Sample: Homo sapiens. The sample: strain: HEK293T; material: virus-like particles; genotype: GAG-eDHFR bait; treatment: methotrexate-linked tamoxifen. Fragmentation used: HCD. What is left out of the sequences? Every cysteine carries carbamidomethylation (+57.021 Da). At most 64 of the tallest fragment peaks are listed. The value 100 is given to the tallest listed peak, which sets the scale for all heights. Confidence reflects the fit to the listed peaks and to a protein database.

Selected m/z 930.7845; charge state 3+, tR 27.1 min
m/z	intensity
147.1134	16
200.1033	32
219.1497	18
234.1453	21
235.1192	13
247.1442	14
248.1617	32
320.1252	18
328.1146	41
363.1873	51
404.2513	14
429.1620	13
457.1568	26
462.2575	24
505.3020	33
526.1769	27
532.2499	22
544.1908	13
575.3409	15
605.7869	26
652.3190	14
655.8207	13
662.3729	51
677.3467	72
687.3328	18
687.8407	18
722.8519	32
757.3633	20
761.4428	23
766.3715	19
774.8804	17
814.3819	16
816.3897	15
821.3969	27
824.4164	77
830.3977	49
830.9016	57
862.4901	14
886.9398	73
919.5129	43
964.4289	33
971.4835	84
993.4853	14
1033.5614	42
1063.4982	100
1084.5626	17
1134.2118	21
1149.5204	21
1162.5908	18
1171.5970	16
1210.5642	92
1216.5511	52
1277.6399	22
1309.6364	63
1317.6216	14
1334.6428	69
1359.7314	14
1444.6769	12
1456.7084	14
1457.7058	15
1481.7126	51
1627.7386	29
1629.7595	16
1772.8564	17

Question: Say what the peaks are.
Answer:
147.11	y1+ +K
248.16	y2+ +T
363.19	y3+ +D
462.26	y4+ +V
575.34	y5+ +L
662.37	y6+ +S
761.44	y7+ +V
862.49	y8+ +T
919.51	y9+ +G
1033.56	y10+ +N
1162.59	y11+ +E
1334.64	y13+ +GD
1481.71	y14+ +F
964.43	b8+
1063.50	b9+ +V
532.25	b9++
1210.56	b10+ +F
605.79	b10++
1309.64	b11+ +V
1456.71	b12+ +F
757.36	b13++ +G
1317.62	y13-NH3+
219.15	internal VF-CO
235.12	internal HP
247.14	internal VF
320.13	internal FGD
1457.71	b12+ iso1

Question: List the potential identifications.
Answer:
  AWHPQQSEVFVFGDENGTVSLVDTK [99%]

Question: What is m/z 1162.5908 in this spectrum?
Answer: Peak at m/z 1162.5908, assigned y11+: the last 11 residues (ENGTVSLVDTK), charge 1+.

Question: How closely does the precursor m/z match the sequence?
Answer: Taking 930.7838 as the calculated m/z, the error equals +0.7 ppm.